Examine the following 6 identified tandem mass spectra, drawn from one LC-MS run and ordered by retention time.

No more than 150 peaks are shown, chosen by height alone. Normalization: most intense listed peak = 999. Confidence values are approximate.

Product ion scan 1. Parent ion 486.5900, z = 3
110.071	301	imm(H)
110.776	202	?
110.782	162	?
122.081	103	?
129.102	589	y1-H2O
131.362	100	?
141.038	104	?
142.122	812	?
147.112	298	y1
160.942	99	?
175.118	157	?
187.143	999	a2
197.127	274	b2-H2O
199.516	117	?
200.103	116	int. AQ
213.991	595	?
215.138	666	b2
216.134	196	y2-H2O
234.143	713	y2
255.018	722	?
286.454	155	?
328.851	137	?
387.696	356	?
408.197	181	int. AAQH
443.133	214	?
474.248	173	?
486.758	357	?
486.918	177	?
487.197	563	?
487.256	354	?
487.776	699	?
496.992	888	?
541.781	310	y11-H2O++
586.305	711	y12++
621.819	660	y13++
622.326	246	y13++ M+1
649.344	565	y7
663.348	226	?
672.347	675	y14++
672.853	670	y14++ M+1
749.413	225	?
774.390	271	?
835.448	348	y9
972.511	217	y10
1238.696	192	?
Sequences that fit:
1. ITAAQHSVTGSAVSK selected as M+1 [0.90]
PTMs: none | Bond coverage: 8 of 14 | Stretches of unproven order: A4-Q5, S7-V8, T9-V13

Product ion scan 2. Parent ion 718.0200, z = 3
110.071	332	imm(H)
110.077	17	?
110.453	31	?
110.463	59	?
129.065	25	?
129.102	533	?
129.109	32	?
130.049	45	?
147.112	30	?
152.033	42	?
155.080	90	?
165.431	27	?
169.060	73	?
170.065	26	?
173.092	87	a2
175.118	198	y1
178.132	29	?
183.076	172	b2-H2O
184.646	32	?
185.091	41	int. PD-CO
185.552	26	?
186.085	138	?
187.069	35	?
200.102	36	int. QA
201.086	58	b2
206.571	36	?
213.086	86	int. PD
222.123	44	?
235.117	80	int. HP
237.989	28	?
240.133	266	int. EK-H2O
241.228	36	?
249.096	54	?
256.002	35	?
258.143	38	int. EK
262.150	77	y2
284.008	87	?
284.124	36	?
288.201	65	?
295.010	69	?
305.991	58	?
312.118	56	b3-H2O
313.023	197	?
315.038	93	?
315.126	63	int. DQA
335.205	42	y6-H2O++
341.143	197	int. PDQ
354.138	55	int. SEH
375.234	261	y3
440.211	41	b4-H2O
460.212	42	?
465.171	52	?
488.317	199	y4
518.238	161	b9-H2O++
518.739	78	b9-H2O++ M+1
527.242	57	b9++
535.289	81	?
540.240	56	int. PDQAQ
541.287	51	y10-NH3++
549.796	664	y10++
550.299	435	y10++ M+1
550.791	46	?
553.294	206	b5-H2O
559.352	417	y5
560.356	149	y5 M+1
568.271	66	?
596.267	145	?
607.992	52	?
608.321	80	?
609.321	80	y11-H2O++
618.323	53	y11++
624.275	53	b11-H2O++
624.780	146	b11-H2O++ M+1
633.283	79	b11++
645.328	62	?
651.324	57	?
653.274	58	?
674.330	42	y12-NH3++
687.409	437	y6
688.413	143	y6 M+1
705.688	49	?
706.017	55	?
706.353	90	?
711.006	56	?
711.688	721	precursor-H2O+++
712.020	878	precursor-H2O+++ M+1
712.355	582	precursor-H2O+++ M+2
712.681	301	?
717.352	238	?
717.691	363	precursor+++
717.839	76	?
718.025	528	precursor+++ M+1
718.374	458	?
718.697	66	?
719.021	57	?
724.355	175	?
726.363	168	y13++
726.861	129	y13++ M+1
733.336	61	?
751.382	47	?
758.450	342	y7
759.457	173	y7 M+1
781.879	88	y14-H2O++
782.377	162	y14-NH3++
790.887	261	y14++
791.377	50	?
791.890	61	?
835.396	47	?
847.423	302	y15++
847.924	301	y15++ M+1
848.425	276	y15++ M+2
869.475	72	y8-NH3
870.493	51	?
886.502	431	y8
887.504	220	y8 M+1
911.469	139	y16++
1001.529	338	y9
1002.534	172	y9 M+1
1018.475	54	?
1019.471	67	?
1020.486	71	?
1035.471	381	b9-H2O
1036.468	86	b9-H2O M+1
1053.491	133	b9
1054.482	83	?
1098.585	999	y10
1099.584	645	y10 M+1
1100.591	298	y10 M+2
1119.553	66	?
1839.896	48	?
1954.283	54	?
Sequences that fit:
1. EAEKLESEHPDQAQAILSR selected as M+1 [0.90]
PTMs: none | Bond coverage: 16 of 18 | Stretches of unproven order: E1-A2, S7-E8

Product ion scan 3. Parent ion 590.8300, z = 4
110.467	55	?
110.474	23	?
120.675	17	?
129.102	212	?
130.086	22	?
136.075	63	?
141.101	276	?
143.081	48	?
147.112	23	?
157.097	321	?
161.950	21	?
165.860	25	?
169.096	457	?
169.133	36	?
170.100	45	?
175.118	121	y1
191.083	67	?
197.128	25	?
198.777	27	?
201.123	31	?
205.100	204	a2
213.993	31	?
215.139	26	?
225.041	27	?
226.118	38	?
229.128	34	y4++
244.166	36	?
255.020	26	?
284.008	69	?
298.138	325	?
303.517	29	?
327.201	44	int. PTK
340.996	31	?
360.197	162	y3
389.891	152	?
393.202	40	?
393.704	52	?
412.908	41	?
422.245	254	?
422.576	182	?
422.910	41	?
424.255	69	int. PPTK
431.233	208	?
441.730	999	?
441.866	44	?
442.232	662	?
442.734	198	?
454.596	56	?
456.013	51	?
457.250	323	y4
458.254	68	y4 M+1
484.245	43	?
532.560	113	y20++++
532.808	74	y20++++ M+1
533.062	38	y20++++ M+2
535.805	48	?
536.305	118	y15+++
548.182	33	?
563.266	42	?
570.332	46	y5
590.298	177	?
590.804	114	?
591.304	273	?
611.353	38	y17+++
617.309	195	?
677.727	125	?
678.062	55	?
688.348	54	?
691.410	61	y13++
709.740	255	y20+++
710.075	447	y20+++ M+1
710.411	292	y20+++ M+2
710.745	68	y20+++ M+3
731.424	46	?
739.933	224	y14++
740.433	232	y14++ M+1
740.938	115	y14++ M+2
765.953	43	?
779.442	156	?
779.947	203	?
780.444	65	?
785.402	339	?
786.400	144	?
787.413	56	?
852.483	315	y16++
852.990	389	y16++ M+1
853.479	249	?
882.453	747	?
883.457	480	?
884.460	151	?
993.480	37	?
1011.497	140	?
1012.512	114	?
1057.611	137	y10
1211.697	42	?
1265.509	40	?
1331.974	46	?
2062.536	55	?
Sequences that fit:
1. TMPPTKPQPPARPPPPVLPANR selected as M+1 [0.90]
PTMs: none | Bond coverage: 11 of 21 | Stretches of unproven order: T1-M2, P3-T5, P10-R12, P13-V17, A20-N21

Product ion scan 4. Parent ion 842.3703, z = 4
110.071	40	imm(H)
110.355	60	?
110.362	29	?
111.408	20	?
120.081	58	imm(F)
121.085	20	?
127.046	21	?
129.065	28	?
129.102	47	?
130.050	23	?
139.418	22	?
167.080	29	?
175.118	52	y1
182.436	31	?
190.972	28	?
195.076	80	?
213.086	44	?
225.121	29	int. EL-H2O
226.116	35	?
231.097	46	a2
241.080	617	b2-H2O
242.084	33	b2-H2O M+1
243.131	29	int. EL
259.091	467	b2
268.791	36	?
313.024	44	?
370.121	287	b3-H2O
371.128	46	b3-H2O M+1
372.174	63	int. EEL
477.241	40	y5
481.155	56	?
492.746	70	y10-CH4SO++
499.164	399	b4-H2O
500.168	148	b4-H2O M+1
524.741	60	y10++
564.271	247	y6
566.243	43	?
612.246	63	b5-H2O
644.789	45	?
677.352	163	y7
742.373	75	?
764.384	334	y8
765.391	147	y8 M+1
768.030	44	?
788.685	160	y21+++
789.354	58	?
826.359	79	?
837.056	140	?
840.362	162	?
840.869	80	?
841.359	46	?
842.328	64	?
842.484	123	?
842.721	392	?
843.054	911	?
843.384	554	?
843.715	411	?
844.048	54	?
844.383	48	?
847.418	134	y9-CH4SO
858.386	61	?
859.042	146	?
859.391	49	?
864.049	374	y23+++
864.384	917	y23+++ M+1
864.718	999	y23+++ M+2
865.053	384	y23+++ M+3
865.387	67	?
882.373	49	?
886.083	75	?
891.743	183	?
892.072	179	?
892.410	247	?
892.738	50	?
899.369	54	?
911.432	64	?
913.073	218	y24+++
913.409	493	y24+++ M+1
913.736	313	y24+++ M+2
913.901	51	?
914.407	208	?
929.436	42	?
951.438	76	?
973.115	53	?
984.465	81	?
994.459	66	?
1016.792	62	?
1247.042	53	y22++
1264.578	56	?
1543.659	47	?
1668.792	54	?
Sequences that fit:
1. EEEELFPESERPEMLSEQEHM[Oxidation]SISGSSAR [0.85]
2. something else [0.15]
PTMs: oxidation on M21 | Bond coverage: 11 of 28 | Stretches of unproven order: E3-L5, S9-E19, H20-M21, G25-A28

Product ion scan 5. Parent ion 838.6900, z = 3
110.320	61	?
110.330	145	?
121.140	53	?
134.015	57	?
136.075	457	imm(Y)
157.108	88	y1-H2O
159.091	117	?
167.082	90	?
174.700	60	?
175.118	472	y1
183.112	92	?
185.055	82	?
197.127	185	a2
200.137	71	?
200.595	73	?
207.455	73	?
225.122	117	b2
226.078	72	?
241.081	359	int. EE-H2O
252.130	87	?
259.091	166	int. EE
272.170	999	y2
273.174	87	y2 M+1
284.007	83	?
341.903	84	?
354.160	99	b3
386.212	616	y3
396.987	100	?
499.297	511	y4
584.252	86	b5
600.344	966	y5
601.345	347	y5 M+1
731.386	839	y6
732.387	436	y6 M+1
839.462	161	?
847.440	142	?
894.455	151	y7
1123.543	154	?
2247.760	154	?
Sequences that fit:
1. [Gln->pyro-Glu]-QLEETNNDYETADGGYMTLNPR [0.90]
PTMs: cyclisation to pyroglutamate on the N-terminus | Bond coverage: 10 of 21 | Stretches of unproven order: Q1-L2, E4-T5, N6-G15

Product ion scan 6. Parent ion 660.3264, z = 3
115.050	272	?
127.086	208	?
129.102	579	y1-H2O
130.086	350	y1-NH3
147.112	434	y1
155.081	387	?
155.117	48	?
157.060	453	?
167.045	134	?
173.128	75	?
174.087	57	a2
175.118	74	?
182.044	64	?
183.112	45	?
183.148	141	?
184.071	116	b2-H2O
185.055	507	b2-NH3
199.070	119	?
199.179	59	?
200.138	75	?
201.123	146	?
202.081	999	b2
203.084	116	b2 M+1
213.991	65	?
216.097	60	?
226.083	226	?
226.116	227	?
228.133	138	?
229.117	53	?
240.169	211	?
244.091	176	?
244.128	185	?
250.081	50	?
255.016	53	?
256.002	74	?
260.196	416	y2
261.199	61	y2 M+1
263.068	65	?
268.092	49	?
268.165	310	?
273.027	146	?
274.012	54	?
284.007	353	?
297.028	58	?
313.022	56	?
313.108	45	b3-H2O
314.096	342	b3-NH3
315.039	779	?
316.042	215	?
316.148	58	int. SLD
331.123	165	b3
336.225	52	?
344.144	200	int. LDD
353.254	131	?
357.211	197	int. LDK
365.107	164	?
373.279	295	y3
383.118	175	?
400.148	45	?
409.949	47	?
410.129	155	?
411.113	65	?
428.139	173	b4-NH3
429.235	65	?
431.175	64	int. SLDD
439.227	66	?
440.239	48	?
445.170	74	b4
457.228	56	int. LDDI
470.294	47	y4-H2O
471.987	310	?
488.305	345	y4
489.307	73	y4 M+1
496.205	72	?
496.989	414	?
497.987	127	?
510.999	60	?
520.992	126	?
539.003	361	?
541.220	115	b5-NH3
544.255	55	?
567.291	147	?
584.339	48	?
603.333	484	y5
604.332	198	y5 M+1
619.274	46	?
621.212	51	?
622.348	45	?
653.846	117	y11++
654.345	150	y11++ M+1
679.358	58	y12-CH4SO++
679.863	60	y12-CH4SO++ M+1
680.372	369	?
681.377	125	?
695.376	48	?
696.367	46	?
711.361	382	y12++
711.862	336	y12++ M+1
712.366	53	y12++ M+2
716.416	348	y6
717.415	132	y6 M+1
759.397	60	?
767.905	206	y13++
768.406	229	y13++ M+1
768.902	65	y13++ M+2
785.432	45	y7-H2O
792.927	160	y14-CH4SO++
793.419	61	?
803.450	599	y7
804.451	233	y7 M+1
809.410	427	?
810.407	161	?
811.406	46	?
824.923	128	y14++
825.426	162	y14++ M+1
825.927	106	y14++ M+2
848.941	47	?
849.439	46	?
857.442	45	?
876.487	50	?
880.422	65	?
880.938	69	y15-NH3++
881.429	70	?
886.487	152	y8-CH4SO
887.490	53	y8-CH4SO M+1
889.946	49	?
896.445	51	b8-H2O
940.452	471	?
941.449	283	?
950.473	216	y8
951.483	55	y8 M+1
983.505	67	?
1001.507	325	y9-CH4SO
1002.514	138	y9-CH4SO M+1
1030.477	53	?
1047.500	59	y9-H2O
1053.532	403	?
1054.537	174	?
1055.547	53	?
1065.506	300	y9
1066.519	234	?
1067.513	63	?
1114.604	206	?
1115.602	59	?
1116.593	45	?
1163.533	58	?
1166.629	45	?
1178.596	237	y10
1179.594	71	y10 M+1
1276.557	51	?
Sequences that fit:
1. SNENLDKIDM[Oxidation]SLDDIIK [0.90]
PTMs: oxidation on M10 | Bond coverage: 15 of 16 | Stretches of unproven order: S1-N2

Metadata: The sample originates from Homo sapiens. Peptides were produced with trypsin as the protease. The technique used to fragment the peptides was HCD.